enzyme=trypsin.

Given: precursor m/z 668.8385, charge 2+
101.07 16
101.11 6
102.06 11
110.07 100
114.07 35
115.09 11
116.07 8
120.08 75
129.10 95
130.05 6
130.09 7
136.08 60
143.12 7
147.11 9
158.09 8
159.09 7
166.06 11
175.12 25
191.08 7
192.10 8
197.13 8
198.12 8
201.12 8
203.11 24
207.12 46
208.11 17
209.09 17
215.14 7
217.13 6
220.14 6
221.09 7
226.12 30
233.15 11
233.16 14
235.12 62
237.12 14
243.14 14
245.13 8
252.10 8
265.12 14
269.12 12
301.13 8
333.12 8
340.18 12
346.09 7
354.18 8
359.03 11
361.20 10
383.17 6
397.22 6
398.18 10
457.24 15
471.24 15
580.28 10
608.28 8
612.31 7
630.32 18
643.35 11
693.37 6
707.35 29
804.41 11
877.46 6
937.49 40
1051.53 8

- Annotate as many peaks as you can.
  101.11 [a1]; 110.07 [imm H]; 120.08 [imm F]; 136.08 [imm Y]; 215.14 [y2-18]; 226.12 [b2-17]; 233.15 [y2]; 243.14 [b2]; 333.12 [int. NAM(+15.99)]; 354.18 [b6^2]; 397.22 [b4-64]; 398.18 [int. PHY]; 471.24 [b8^2]; 608.28 [b5]; 612.31 [y5-18]; 630.32 [y5]; 643.35 [b6-64]; 707.35 [b6]; 804.41 [b7]; 877.46 [b8-64]

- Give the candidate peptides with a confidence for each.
  KNAM(+15.99)FVPHYTL - confident, 99%